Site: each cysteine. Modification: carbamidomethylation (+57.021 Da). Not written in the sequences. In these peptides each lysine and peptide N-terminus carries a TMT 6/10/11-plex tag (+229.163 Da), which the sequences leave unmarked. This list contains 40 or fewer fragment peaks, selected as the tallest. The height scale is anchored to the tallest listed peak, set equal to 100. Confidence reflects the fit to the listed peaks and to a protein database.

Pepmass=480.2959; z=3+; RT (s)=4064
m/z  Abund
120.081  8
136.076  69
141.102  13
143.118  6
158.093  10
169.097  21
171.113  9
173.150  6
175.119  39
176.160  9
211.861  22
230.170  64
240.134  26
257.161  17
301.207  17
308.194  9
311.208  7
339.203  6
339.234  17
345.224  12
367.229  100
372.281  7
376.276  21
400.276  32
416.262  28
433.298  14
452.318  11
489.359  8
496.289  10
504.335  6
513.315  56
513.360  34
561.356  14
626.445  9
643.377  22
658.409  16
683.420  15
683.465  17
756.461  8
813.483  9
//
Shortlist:
1. HIYLGLPAAVR: 99%
Modifications: only the fixed ones; Precursor mass error: -0.0 ppm; Share of listed intensity explained: 69%; Bonds covered: 8 of 10; Protein: Solute carrier organic anion transporter family member 1A1 (Slco1a1, Q9QXZ6); Residues: 599-609; Taxon: Mus musculus; Stretches of unproven order: I2-Y3, A9-V10
Matched peaks:
136.076  immonium Y
141.102  internal-PA-CO
143.118  internal-LG-CO
158.093  y1-NH3
169.097  internal-PA
171.113  internal-LG
175.119  y1
230.170  whole tag
240.134  internal-PAA
257.161  y5++
339.203  internal-GLPA
339.234  a1
345.224  y3
367.229  b1
416.262  y4
452.318  a2
496.289  y5-NH3
513.315  y5
643.377  b3
683.420  y7
756.461  b4
813.483  b5
Likely interfering peptide: AVLLGPPGAGK [z=3] - y1 376.276, b2 400.276, y2 433.298, y3 504.335, b3 513.360, y4 561.356, b4 626.445, y5 658.409, b5 683.465

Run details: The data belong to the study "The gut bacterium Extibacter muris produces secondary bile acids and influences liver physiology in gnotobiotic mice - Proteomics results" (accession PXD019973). Sample organism: Mus musculus. Sample details: material: liver. Protein digestion was performed with trypsin. The mass spectrometer was Q Exactive HF.